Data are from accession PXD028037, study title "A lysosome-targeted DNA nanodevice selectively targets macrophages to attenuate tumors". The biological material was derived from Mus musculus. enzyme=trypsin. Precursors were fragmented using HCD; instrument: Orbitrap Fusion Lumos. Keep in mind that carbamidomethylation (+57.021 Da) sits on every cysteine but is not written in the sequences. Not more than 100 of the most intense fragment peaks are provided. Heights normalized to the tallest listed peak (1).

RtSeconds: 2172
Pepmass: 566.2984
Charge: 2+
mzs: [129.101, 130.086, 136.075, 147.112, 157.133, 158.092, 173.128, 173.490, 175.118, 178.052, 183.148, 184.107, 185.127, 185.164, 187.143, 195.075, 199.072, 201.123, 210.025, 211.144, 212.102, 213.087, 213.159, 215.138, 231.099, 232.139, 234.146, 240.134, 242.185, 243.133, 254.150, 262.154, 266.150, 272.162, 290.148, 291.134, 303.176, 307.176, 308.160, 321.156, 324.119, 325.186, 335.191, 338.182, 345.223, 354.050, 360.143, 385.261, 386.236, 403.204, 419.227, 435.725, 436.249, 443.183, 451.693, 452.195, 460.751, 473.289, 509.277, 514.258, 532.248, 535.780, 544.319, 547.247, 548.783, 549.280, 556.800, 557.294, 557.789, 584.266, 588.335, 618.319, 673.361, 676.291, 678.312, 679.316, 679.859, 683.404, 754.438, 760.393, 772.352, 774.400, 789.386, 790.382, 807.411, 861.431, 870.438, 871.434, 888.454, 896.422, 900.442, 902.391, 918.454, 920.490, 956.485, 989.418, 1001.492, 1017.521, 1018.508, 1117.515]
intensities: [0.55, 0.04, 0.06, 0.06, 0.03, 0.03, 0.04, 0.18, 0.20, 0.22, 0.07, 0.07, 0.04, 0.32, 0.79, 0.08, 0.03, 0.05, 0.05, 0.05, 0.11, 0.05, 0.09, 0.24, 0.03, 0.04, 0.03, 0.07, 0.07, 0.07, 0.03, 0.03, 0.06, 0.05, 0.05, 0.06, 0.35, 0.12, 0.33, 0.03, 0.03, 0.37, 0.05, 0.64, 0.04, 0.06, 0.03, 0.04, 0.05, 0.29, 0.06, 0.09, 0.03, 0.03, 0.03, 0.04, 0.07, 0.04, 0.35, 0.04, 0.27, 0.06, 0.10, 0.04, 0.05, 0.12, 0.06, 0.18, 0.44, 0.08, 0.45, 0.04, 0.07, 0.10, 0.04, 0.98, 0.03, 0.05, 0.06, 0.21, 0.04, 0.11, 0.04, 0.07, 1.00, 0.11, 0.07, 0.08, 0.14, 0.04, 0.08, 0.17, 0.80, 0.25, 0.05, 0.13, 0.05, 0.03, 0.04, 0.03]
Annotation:
  175.118 y1 +R
  403.204 y4 +GGN
  532.248 y5 +E
  679.316 y6 +F
  807.411 y7 +K
  920.490 y8 +I
  460.751 y8++
  509.277 y9++ +P
  212.102 b2 +NP
  325.186 b3 +I
  158.092 y1-NH3
  790.382 y7-NH3
  195.075 b2-NH3
  307.176 b3-H2O
  308.160 b3-NH3
  184.107 a2
  557.294 p-H2O++
  557.789 p-NH3++
Possible sequences: {"NPIKFEGGNR": "99%"}
Modified residues: none; Formula: C49H78N16O15; Theoretical neutral mass: 1130.5833 Da; Mass error: -0.9 ppm; Protein's organism: Mus musculus; Measured neutral mass: 1130.582 Da
Likely also present: LEQSEAQLGR, charge 2, m/z 565.79; its peaks: y2 232.139, b2 243.133, y3 345.223, y5 544.319, y6 673.361, y7 760.393, y8 888.454